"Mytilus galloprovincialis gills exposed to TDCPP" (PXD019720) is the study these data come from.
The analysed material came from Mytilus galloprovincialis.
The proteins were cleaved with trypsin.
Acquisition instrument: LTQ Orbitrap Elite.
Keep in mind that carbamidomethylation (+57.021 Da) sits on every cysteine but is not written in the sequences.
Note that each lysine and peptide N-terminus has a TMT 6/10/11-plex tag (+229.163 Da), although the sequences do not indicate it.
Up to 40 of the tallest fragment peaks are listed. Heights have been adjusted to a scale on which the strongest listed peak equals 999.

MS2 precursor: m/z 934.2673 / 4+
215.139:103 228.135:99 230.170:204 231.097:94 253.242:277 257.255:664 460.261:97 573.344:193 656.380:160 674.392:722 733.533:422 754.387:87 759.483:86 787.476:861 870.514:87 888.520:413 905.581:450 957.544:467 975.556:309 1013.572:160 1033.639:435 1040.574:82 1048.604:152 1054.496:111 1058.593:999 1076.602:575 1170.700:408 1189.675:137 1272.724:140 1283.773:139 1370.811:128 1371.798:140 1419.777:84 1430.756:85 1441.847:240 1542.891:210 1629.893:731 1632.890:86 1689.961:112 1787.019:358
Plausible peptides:
  TELTLTSTITESNLDVPFTASLHQGDKK: very high, 99%
PTMs: only the fixed ones
Molecular formula: C156[13C]12H276N37[15N]3O54
Precursor mass error: +0.2 ppm
Intensity explained: 79%
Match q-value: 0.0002
Taxon: Mytilus galloprovincialis
Precursor neutral mass: 3733.040 Da
Marked peaks: 733.533 [y2+] | 905.581 [y4+] | 1033.639 [y5+] | 1170.700 [y6+] | 1283.773 [y7+] | 1370.811 [y8+] | 1441.847 [y9+] | 1542.891 [y10+] | 1689.961 [y11+] | 1787.019 [y12+] | 460.261 [b2+] | 573.344 [b3+] | 674.392 [b4+] | 787.476 [b5+] | 888.520 [b6+] | 975.556 [b7+] | 1076.602 [b8+] | 1189.675 [b9+] | 1419.777 [b11+] | 1048.604 [y15-H2O++] | 656.380 [b4-H2O+] | 870.514 [b6-H2O+] | 957.544 [b7-H2O+] | 1058.593 [b8-H2O+] | 1272.724 [b10-H2O+] | 759.483 [a5+] | 215.139 [int. LT] | 228.135 [int. NL] | 231.097 [int. TE] | 230.170 [whole tag]